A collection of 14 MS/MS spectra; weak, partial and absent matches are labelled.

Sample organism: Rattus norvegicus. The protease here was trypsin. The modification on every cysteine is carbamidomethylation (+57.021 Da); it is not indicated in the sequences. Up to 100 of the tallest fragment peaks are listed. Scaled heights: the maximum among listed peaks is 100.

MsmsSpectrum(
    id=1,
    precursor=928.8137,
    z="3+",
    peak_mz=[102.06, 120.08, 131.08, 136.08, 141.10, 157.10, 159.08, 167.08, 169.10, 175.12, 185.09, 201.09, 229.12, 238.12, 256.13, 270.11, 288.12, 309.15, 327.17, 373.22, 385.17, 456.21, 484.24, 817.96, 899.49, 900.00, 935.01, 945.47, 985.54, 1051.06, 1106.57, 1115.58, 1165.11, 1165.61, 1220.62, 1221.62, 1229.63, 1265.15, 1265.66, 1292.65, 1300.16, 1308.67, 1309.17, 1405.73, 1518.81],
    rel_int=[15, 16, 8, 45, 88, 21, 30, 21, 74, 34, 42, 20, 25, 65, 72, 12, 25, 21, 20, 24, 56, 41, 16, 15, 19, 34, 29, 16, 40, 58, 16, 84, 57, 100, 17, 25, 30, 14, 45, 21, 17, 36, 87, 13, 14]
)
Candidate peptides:
#1 APSAEVEMTAYVLLAYLTSASSRPTR (confidence 90%)
Peak assignments: 102.06: imm. E | 131.08: internal-SA-CO | 136.08: imm. Y | 141.10: a2 | 157.10: internal-PS-CO | 159.08: internal-SA | 167.08: internal-PS-H2O | 169.10: b2 | 175.12: y1 | 185.09: internal-PS | 201.09: internal-AE | 229.12: internal-EV | 238.12: b3-H2O | 256.13: b3 | 270.11: internal-SAE-H2O | 288.12: internal-SAE | 309.15: b4-H2O | 327.17: b4 | 373.22: y3 | 385.17: internal-PSAE | 456.21: b5 | 484.24: internal-PSAEV | 817.96: y15++ | 899.49: y16++ | 900.00: y16++ M+1 | 935.01: y17++ | 945.47: y9-NH3 | 985.54: y18++ | 1051.06: y19++ | 1106.57: y20-H2O++ | 1115.58: y20++ | 1165.11: y21++ | 1165.61: y21++ M+1 | 1221.62: y11-NH3 | 1229.63: y22++ | 1265.15: y23++ | 1292.65: y12-NH3 | 1300.16: y24-NH3++ | 1308.67: y24++ | 1309.17: y24++ M+1 | 1405.73: y13-NH3

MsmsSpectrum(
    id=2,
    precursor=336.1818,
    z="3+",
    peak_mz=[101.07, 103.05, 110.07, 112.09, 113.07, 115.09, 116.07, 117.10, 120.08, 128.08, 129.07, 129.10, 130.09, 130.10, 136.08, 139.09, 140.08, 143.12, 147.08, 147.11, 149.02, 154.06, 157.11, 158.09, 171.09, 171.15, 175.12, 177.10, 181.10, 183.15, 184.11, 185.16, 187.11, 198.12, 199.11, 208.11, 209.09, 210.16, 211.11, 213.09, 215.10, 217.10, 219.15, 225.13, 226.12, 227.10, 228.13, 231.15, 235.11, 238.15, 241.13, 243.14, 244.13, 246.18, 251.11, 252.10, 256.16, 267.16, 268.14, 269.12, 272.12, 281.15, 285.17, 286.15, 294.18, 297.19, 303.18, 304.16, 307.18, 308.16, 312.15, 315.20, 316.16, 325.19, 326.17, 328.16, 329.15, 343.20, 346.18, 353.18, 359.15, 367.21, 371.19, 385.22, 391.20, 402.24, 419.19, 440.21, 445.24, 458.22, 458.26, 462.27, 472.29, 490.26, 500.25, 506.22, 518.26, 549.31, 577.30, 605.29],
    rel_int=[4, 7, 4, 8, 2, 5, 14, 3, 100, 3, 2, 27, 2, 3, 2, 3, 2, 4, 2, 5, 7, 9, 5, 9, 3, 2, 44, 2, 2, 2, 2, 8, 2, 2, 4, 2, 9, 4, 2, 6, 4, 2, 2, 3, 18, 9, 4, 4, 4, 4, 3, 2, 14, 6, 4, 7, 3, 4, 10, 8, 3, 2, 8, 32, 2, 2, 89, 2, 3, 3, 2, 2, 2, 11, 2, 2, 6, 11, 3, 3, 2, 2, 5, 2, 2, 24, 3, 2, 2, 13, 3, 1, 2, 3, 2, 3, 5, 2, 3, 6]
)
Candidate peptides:
#1 DKVDFVQR (confidence 99%)
Peak assignments: 101.07: imm. Q | 112.09: imm. R-NH3 | 120.08: imm. F | 157.11: y1-H2O | 158.09: y1-NH3 | 175.12: y1 | 187.11: internal-VD-CO | 215.10: internal-VD | 226.12: b2-H2O | 227.10: b2-NH3 | 228.13: internal-VQ | 244.13: b2 | 285.17: y2-H2O | 286.15: y2-NH3 | 303.18: y2 | 315.20: a3 | 325.19: b3-H2O | 326.17: b3-NH3 | 343.20: b3 | 385.22: y3-NH3 | 402.24: y3 | 440.21: b4-H2O | 458.22: b4 | 490.26: internal-KVDF | 549.31: y4 | 577.30: a5 | 605.29: b5

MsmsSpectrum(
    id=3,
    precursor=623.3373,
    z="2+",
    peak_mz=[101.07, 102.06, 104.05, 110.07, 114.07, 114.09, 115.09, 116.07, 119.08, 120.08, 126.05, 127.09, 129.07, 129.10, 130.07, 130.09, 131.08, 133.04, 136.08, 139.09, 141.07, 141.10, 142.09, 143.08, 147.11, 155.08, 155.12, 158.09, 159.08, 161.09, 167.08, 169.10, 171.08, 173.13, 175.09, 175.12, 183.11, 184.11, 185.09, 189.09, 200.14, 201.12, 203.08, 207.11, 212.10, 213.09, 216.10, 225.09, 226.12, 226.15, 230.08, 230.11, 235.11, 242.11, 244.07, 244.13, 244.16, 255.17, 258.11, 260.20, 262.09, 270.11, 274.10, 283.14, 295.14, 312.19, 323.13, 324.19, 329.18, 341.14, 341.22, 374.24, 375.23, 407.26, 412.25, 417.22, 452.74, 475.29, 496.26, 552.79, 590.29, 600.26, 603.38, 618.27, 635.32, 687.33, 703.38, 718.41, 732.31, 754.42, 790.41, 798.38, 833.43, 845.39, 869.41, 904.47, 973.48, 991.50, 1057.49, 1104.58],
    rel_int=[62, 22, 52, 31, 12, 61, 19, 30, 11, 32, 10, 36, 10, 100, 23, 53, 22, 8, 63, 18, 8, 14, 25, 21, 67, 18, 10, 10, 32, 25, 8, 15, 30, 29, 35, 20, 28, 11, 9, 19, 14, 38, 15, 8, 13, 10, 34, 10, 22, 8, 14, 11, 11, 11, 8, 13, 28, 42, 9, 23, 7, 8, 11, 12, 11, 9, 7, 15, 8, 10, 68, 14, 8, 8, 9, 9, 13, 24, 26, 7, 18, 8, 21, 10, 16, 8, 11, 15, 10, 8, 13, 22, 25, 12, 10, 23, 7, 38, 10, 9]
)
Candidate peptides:
#1 (ac)-VLSADDKTNIK (confidence 99%)
Peak assignments: 114.09: a1 | 129.10: y1-H2O | 130.09: y1-NH3 | 142.09: b1 | 147.11: y1 | 255.17: b2 | 260.20: y2 | 274.10: internal-SAD | 324.19: b3-H2O | 329.18: internal-TNI | 374.24: y3 | 417.22: y7++ | 452.74: y8++ | 475.29: y4 | 496.26: y9++ | 552.79: y10++ | 603.38: y5 | 718.41: y6 | 833.43: y7 | 904.47: y8 | 973.48: y9-H2O | 991.50: y9 | 1104.58: y10

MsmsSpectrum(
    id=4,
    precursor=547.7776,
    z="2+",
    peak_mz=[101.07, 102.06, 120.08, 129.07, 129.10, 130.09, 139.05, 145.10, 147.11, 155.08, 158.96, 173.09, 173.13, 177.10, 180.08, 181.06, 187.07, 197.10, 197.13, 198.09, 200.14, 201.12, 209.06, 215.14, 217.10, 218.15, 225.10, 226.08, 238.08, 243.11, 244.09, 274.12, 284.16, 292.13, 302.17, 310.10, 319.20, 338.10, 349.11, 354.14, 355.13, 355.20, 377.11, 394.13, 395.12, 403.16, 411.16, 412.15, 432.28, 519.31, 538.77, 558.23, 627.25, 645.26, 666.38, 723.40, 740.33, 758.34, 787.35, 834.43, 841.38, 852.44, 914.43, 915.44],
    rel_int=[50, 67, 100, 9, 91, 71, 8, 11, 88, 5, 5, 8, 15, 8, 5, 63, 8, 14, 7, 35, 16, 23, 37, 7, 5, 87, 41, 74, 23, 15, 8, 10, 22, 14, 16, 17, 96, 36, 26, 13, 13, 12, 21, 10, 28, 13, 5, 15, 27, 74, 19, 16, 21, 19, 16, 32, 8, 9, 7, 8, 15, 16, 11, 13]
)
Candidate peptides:
#1 QNEGFSLTAK (confidence 99%)
Peak assignments: 101.07: a1 | 102.06: imm. E | 120.08: imm. F | 129.10: y1-H2O | 130.09: y1-NH3 | 145.10: internal-TA-CO | 147.11: y1 | 155.08: internal-TA-H2O | 173.09: internal-TA | 187.07: internal-EG | 197.13: internal-LT-H2O | 200.14: y2-H2O | 201.12: y2-NH3 | 215.14: internal-LT | 218.15: y2 | 225.10: b2-H2O | 226.08: b2-NH3 | 243.11: b2 | 244.09: internal-NE | 274.12: internal-GFS-H2O | 292.13: internal-GFS | 302.17: y3-NH3 | 319.20: y3 | 354.14: b3-H2O | 355.13: b3-NH3 | 411.16: b4-H2O | 412.15: b4-NH3 | 432.28: y4 | 519.31: y5 | 538.77: p-H2O++ | 558.23: b5-H2O | 645.26: b6-H2O | 666.38: y6 | 723.40: y7 | 758.34: b7-H2O | 834.43: y8-H2O | 852.44: y8

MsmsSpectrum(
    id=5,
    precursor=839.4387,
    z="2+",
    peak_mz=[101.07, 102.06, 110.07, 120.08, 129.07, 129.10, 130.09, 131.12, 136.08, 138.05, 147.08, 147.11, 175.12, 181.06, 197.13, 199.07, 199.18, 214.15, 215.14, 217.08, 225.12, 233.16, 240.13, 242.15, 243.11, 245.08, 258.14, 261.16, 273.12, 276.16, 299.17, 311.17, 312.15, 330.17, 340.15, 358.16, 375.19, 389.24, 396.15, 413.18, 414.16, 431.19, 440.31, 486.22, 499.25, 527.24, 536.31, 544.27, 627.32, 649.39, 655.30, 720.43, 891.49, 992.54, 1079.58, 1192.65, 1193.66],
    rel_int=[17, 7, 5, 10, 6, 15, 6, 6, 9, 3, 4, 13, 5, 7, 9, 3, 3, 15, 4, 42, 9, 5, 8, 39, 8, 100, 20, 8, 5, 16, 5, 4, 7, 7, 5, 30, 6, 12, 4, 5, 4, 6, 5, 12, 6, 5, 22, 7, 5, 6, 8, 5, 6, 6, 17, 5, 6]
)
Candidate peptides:
#1 DEIQISTGNALFIEK (confidence 99%)
Peak assignments: 101.07: imm. Q | 102.06: imm. E | 120.08: imm. F | 129.10: y1-H2O | 130.09: y1-NH3 | 147.11: y1 | 214.15: internal-IQ-CO | 217.08: a2 | 233.16: internal-LF-CO | 242.15: internal-IQ | 243.11: internal-GNA | 245.08: b2 | 258.14: y2-H2O | 261.16: internal-LF | 273.12: internal-TGN | 276.16: y2 | 299.17: internal-NAL | 330.17: a3 | 340.15: b3-H2O | 358.16: b3 | 389.24: y3 | 486.22: b4 | 536.31: y4 | 649.39: y5 | 720.43: y6 | 891.49: y8 | 992.54: y9 | 1079.58: y10 | 1192.65: y11 | 1193.66: y11 M+1

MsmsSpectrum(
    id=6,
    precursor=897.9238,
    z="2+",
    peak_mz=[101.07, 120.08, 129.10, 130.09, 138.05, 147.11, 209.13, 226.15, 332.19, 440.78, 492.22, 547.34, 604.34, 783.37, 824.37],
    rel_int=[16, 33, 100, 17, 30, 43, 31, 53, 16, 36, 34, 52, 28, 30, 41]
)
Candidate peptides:
#1 KPSSTVDQQGFQCGQK (confidence 90%)
Peak assignments: 101.07: imm. Q | 120.08: imm. F | 129.10: y1-H2O | 130.09: y1-NH3 | 147.11: y1 | 209.13: b2-NH3 | 226.15: b2 | 332.19: y3 | 492.22: y4 | 824.37: y7

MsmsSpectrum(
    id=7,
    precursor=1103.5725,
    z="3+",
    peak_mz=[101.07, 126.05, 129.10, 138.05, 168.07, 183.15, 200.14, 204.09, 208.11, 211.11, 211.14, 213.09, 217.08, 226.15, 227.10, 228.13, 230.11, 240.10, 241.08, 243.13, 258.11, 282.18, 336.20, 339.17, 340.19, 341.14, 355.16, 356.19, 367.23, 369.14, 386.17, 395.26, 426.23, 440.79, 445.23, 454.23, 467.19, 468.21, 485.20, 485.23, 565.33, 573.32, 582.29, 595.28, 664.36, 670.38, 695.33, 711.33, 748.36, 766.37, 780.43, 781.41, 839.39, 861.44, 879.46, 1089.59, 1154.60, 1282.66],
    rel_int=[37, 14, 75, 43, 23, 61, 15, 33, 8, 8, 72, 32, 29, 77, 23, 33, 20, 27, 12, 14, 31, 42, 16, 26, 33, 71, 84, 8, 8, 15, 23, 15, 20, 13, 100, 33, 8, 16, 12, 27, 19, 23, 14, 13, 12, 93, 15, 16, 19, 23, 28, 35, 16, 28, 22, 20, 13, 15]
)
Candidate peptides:
#1 GSPDQPLALPLPEQVQEQVQEQVQPKPLES (confidence 90%)
Peak assignments: 101.07: imm. Q | 217.08: y2-H2O | 282.18: internal-PLA | 340.19: internal-LPE | 341.14: internal-PDQ | 355.16: internal-PEQ | 356.19: internal-QVQ | 386.17: internal-QEQ | 395.26: internal-PLAL | 445.23: y4 | 454.23: internal-DQPL | 467.19: b5-H2O | 485.20: b5 | 485.23: internal-EQVQ | 565.33: internal-PKPLE | 573.32: y5 | 582.29: internal-PEQVQ | 664.36: internal-PLPEQV | 670.38: y6 | 695.33: b7 | 711.33: internal-PEQVQE | 748.36: b8-H2O | 766.37: b8 | 780.43: y7-H2O | 781.41: y7-NH3 | 861.44: b9-H2O | 879.46: b9 | 1089.59: b11 | 1154.60: y10 | 1282.66: y11

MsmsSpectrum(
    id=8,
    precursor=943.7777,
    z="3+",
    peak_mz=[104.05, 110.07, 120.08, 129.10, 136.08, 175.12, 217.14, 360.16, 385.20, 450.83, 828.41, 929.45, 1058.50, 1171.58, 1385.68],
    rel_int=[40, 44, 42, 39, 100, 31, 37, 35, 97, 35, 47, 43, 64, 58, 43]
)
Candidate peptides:
#1 QEDMGSLFYLM(ox)LDVLETGCHVLSR (confidence 45%)
#2 QEDM(ox)GSLFYLMLDVLETGCHVLSR (confidence 45%)
Same sequence; the site is what is uncertain.
Peak assignments (best match): 104.05: imm. M | 110.07: imm. H | 120.08: imm. F | 136.08: imm. Y | 175.12: y1 | 828.41: y7 | 929.45: y8 | 1058.50: y9 | 1171.58: y10 | 1385.68: y12

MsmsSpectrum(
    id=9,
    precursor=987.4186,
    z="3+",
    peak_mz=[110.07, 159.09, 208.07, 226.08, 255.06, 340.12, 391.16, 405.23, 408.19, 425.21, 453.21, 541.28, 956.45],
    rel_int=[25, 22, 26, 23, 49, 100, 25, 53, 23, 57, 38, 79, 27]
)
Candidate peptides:
#1 (pyro)-QNNICFDNWWVDEYHTQADHSAAR (confidence 60%)
Peak assignments: 110.07: imm. H | 159.09: imm. W | 208.07: b2-H2O | 226.08: b2 | 340.12: b3 | 425.21: a4 | 453.21: b4 | 541.28: y5 | 956.45: y9

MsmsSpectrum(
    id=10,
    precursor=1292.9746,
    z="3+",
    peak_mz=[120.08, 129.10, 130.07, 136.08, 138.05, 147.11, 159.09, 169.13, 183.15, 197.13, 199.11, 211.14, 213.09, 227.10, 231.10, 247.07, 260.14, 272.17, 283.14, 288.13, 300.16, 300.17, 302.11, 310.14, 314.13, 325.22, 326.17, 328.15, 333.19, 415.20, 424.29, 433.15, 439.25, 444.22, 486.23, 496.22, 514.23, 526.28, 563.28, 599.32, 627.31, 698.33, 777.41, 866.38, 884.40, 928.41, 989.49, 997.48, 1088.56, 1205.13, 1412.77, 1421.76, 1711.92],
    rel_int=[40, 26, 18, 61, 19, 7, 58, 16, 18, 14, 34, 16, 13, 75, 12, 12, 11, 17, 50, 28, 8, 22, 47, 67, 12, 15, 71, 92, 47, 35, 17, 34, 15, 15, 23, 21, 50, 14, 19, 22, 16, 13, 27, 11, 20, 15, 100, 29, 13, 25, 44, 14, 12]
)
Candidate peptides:
#1 YFPETWIWDMVPLDLSGDGELPVKVPDTITEWK (confidence 90%)
Peak assignments: 120.08: imm. F | 129.10: y1-H2O | 136.08: imm. Y | 147.11: y1 | 159.09: imm. W | 283.14: a2 | 300.16: internal-GEL | 310.14: internal-PET-H2O | 314.13: internal-PDT | 325.22: internal-PVK | 326.17: internal-PLD | 328.15: internal-PET | 333.19: y2 | 415.20: internal-IWD | 424.29: internal-PVKV | 433.15: internal-WDM | 439.25: internal-PLDL | 444.22: y3-H2O | 514.23: internal-PETW | 526.28: internal-PLDLS | 563.28: y4 | 627.31: internal-PETWI | 777.41: y6 | 989.49: y8 | 1088.56: y9 | 1205.13: y22++ | 1412.77: y12 | 1711.92: y15

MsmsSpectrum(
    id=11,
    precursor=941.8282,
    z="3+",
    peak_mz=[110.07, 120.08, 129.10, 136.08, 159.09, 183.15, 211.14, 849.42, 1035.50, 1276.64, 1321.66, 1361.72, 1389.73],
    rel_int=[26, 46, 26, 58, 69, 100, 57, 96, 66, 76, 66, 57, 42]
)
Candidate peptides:
#1 (pyro)-QRPGQGLEWIGAIIPIIDTTEYNQK (confidence 60%)
Peak assignments: 129.10: y1-H2O | 136.08: imm. Y | 159.09: imm. W | 183.15: internal-IP-CO | 211.14: internal-IP | 849.42: b8 | 1035.50: b9 | 1276.64: b12 | 1321.66: y11 | 1361.72: a13 | 1389.73: b13

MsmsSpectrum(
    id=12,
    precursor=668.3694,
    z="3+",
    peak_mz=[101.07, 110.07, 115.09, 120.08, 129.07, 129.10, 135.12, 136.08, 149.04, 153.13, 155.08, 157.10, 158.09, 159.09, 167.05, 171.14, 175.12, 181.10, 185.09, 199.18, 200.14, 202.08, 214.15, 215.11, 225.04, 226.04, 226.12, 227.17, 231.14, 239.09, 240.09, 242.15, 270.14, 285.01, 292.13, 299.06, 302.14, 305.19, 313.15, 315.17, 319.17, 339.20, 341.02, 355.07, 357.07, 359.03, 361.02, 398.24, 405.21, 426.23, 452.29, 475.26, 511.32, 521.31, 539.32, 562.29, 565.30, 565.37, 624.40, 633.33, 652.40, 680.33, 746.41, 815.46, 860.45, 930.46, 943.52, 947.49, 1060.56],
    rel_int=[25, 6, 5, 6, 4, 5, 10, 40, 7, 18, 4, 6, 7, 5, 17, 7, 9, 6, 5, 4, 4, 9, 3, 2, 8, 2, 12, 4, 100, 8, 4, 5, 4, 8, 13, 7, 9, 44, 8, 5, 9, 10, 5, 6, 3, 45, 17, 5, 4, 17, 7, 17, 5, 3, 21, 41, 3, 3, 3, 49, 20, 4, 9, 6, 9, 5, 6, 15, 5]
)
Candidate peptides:
#1 SPQLLIYQISNLASGVSGR (confidence 99%)
Peak assignments: 101.07: imm. Q | 136.08: imm. Y | 157.10: a2 | 158.09: y1-NH3 | 175.12: y1 | 185.09: b2 | 215.11: y2-NH3 | 302.14: y3-NH3 | 313.15: b3 | 315.17: internal-ISN | 319.17: y3 | 339.20: internal-PQL | 398.24: a4 | 405.21: internal-IYQ | 426.23: b4 | 452.29: internal-PQLL | 475.26: y5 | 511.32: a5 | 521.31: b5-H2O | 539.32: b5 | 562.29: y6 | 565.37: internal-PQLLI | 624.40: a6 | 633.33: y7 | 652.40: b6 | 746.41: y8 | 815.46: b7 | 860.45: y9 | 930.46: y10-NH3 | 943.52: b8 | 947.49: y10 | 1060.56: y11

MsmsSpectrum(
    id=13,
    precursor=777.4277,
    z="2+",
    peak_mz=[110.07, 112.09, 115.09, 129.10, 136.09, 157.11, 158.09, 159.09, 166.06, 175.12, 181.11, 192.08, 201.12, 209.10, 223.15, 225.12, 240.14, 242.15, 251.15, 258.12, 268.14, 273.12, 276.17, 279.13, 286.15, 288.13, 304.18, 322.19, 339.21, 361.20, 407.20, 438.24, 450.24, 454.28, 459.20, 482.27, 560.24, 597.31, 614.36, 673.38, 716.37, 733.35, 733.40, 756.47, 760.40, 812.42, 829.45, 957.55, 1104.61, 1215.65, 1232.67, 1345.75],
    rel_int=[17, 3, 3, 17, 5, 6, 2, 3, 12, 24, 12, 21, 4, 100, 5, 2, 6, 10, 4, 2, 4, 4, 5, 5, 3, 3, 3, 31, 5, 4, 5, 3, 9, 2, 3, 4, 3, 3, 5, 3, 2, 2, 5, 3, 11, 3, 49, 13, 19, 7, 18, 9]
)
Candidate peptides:
#1 AHIQFKPTLSQQR (confidence 99%)
Peak assignments: 110.07: imm. H | 112.09: imm. R-NH3 | 157.11: y1-H2O | 158.09: y1-NH3 | 175.12: y1 | 181.11: a2 | 201.12: internal-LS | 209.10: b2 | 223.15: internal-HI-CO | 242.15: internal-IQ | 251.15: internal-HI | 276.17: internal-FK | 286.15: y2-NH3 | 304.18: b3-H2O | 322.19: b3 | 450.24: b4 | 597.31: b5 | 673.38: y11++ | 733.40: y12-NH3++ | 812.42: y7-NH3 | 829.45: y7 | 957.55: y8 | 1104.61: y9 | 1215.65: y10-NH3 | 1232.67: y10 | 1345.75: y11

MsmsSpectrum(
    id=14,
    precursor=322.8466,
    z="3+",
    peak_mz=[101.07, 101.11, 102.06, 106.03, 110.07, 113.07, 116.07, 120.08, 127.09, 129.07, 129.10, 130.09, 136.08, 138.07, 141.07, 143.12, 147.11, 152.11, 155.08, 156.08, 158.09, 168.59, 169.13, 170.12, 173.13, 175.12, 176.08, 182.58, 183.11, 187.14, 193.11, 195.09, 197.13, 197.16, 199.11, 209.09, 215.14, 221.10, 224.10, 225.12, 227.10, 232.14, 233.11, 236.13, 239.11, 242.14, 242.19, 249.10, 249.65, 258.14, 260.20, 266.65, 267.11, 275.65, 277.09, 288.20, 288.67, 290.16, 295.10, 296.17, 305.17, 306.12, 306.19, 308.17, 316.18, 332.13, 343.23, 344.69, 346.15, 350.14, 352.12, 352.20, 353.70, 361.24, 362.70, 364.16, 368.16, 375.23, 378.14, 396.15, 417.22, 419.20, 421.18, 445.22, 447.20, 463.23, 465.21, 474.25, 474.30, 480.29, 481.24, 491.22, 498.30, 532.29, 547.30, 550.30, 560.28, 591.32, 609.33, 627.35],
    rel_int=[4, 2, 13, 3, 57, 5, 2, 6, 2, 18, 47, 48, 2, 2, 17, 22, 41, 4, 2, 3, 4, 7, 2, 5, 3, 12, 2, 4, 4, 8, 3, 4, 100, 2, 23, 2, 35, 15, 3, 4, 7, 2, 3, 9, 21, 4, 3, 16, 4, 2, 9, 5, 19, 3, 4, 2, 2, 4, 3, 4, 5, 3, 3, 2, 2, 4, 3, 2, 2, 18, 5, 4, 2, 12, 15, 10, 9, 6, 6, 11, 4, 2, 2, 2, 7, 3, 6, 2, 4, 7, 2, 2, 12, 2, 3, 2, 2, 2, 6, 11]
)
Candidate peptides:
#1 ELPEHTLK (confidence 99%)
Peak assignments: 101.11: imm. K | 102.06: a1 | 110.07: imm. H | 129.10: y1-H2O | 130.09: y1-NH3 | 147.11: y1 | 215.14: a2 | 225.12: b2-H2O | 242.14: y6+++ | 242.19: y2-H2O | 249.65: y4++ | 260.20: y2 | 305.17: y5-H2O++ | 343.23: y3-H2O | 346.15: internal-PEH-H2O | 350.14: internal-EHT-H2O | 352.20: internal-HTL | 353.70: y6-H2O++ | 361.24: y3 | 362.70: y6++ | 364.16: internal-PEH | 368.16: internal-EHT | 465.21: internal-PEHT | 480.29: y4-H2O | 481.24: internal-EHTL | 498.30: y4 | 609.33: y5-H2O | 627.35: y5